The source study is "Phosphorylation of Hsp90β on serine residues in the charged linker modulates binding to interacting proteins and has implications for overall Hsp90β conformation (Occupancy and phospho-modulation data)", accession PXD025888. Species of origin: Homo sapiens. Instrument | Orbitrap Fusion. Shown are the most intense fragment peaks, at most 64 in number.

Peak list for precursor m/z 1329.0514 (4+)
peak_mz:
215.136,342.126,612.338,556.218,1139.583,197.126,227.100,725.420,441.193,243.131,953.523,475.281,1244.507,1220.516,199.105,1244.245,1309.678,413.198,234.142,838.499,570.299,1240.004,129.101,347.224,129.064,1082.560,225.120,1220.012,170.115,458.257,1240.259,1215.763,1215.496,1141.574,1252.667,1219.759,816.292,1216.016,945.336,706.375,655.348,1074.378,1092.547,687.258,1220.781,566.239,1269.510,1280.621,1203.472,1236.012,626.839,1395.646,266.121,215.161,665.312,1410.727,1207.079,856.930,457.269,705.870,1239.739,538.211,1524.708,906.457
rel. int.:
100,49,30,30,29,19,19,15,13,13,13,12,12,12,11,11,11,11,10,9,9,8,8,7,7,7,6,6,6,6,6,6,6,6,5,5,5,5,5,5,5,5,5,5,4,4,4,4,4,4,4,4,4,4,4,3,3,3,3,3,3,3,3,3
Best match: unknown
Neutral mass: 5312.176 Da